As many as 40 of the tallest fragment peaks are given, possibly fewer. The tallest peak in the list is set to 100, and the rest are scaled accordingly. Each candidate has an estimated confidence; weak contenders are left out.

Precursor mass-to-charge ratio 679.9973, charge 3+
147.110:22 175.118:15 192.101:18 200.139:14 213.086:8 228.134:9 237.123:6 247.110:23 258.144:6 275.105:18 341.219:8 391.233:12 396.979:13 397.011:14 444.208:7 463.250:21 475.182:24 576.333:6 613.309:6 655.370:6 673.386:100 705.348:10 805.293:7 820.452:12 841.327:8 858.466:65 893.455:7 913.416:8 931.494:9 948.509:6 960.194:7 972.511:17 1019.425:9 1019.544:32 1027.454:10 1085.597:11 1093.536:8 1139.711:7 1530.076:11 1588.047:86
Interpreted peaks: 147.110 [y1] | 258.144 [y2-17] | 444.208 [b4] | 463.250 [y4] | 475.182 [internal DPDF] | 576.333 [y5] | 655.370 [y6-18] | 673.386 [y6] | 820.452 [y7] | 931.494 [y8-17] | 948.509 [y8] | 1019.425 [b9] | 1019.544 [y9]
Best hit: LTNDPDFDTAQFPLSTQK [highly likely]
Mods: none; Molecular formula: C90H136N22O32; Theoretical neutral mass: 2036.9691 Da; Error: +0.5 ppm; Intensity explained: 38%; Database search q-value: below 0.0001; Source protein: Putative scythe/bat3 (A0A3Q0KKY7); Protein positions: 1358-1375

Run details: The sample comes from Schistosoma mansoni. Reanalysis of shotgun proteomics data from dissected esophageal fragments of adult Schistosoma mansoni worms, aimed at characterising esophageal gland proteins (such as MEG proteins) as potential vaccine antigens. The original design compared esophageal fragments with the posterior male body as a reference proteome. Sample conditions: material: esophageal fragment of adult worm; time: adult, 45 days after mouse infection. Digested with trypsin. Recorded on Q Exactive HF.